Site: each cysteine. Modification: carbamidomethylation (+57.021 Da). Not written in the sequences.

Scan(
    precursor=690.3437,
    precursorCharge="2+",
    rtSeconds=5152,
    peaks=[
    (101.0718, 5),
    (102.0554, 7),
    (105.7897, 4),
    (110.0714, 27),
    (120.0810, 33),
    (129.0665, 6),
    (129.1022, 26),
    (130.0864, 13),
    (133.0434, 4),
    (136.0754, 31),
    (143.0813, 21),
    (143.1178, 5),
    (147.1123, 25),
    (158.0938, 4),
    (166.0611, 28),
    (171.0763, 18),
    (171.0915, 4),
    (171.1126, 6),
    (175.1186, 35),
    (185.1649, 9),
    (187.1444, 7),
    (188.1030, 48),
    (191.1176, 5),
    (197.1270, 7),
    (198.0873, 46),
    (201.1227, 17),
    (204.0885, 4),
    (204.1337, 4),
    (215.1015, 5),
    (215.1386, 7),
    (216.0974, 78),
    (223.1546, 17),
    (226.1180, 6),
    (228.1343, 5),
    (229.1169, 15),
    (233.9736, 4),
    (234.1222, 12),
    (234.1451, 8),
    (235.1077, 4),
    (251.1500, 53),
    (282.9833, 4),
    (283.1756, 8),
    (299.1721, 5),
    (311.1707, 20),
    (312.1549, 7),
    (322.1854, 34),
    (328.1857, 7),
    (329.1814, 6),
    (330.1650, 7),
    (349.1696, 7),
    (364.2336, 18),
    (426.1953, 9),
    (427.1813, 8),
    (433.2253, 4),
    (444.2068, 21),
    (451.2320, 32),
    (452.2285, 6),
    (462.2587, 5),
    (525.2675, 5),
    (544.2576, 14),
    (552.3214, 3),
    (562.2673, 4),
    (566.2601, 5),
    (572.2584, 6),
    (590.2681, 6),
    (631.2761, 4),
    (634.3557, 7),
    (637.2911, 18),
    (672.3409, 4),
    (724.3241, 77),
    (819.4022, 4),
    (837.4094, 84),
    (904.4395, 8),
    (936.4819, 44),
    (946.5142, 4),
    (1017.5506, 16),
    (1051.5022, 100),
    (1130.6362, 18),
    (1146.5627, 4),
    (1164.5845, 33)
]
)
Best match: NTIDVLSADEFR (confidence 99%)
PTMs: none | Molecular formula: C59H94N16O22 | Mass error: -0.0 ppm | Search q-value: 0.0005 | Stretches of unproven order: N1-T2
Peak assignments:
mz,ion
1051.5022,y9
837.4094,y7
216.0974,b2
724.3241,y6
188.1030,a2
198.0873,b2-H2O
936.4819,y8
175.1186,y1
322.1854,y2
120.0810,imm. F
1164.5845,y10
451.2320,y3
444.2068,b4
311.1707,b3-H2O
637.2911,y5
201.1227,int. LS
229.1169,int. ID
426.1953,b4-H2O
427.1813,b4-NH3
328.1857,int. IDV
215.1386,int. TI
102.0554,imm. E
197.1270,int. TI-H2O
330.1650,int. TID
187.1444,int. TI-CO
312.1549,b3-NH3
329.1814,b3
452.2285,y3 isotope
566.2601,y4
215.1015,int. DV
525.2675,b5-H2O
1146.5627,y10-H2O
433.2253,y3-H2O
158.0938,y1-NH3
819.4022,y7-H2O

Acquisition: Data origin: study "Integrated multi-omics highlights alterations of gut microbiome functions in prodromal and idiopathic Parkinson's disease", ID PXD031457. Experimental condition: organism: human gut metagenome; material: feces. Digestion of the proteins employed trypsin. Acquired on Q Exactive HF.